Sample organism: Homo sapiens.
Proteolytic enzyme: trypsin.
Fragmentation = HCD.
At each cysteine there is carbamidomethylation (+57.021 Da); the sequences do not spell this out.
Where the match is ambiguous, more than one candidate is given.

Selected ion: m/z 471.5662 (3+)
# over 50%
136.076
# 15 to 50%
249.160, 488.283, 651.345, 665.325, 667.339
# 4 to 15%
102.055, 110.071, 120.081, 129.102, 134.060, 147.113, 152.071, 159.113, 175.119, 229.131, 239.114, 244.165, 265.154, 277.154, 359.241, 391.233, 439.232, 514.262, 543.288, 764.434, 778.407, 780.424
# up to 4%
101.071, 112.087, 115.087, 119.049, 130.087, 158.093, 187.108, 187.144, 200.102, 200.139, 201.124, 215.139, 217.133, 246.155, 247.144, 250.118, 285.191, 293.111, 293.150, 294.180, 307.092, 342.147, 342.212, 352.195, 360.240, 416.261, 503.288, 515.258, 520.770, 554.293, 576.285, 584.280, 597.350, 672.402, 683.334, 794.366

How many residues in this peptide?
Number of residues: 11.

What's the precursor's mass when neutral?
The m/z less the proton mass (1.00728), all multiplied by 3, is 1411.677 Da.

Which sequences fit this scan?
  THISYQEYPFK (confidence 99%)

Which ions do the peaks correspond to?
- y_1, 147.113
- y_2, 294.180
- y_3, 391.233
- y_4, 554.293
- y_5, 683.334
- b_2, 239.114
- b_3, 352.195
- b_4, 439.232
- y_1-18, 129.102
- y_1-17, 130.087
- y_2-17, 277.154
- y_5-18, 665.325
- y_6-17, 794.366
- b_5-18, 584.280
- Q immonium, 101.071
- E immonium, 102.055
- H immonium, 110.071
- F immonium, 120.081
- Y immonium, 136.076